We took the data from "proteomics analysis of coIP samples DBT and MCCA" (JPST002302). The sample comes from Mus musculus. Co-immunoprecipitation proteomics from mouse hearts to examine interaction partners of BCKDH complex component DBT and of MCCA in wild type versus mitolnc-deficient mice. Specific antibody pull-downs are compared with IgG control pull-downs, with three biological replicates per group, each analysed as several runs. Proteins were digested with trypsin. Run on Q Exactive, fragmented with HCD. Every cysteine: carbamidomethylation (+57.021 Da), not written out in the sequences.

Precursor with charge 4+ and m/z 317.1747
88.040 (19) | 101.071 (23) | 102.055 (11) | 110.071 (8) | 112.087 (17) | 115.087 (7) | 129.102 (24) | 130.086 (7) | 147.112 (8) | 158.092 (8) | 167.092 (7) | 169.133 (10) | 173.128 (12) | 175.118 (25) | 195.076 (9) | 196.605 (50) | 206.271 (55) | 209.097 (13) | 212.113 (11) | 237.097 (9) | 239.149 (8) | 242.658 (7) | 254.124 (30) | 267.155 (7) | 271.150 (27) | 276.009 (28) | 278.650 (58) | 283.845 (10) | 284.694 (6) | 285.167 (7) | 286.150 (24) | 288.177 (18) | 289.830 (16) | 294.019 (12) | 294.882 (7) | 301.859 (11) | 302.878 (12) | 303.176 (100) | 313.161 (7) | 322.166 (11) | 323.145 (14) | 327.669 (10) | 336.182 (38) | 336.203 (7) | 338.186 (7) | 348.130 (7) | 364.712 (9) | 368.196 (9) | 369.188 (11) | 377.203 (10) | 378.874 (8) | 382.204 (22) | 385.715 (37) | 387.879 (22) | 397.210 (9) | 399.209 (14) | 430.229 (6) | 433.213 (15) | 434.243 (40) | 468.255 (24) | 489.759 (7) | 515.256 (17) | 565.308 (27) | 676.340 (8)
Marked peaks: {"imm(D)": 88.040, "imm(Q)": 101.071, "imm(R-17)": 112.087, "y1-17": 158.092, "y1": 175.118, "b2-17": 254.124, "b2": 271.150, "y2-18": 285.167, "y2-17": 286.150, "y7^3": 289.830, "y2": 303.176, "y5-17^2": 327.669, "y5^2": 336.182, "int(RPD)": 369.188, "y6-17^2": 377.203, "y6^2": 385.715, "b3": 399.209, "y7^2": 434.243, "int(VRPD)": 468.255, "y8-17^2": 489.759, "y4": 515.256, "int(PVRPD)": 565.308}
Likeliest peptide: NRQPVRPDQR
Estimated confidence: near certain, 99%
Other possibilities: none close
Modified residues: none
Chemical formula: C51H88N22O16
Calculated mass: 1264.6749 Da
Error: -4.1 ppm
Share of listed intensity explained: 47%
Backbone bonds with an ion: 7 of 9
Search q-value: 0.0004
Neutral mass: 1264.670 Da
Residues the ladder does not order: N1-R2, P7-D8